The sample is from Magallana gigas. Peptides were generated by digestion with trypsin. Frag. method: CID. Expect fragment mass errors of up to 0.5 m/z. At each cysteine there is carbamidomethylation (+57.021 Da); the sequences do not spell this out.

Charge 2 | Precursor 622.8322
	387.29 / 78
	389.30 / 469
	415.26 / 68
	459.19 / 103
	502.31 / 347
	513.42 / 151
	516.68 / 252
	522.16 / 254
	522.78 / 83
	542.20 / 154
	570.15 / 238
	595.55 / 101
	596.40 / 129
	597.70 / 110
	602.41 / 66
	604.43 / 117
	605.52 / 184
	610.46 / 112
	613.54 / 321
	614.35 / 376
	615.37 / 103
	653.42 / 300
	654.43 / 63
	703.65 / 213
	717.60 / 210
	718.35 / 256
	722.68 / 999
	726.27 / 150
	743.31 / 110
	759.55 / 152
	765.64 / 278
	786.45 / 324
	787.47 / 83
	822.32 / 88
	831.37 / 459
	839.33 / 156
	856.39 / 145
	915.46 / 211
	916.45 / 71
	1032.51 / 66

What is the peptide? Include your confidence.
SNQEGNIITIR
Chance of being right: 99%

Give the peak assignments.
y3 at 389.30; y4 at 502.31; y5 at 615.37; y7 at 786.45; y8 at 915.46; b4 at 459.19; b7 at 743.31; b8 at 856.39; b7-NH3 at 726.27; b8-NH3 at 839.33; prec-H2O++ at 613.54; y7 iso1 at 787.47; y8 iso1 at 916.45

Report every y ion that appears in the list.
y3, y4, y5, y7 and y8.

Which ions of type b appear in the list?
b4, b7 and b8.

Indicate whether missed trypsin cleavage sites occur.
No missed cleavages.

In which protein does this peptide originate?
Receptor-type tyrosine-protein phosphatase O (CGI_10004523, K1PXK6), residues 388 to 398.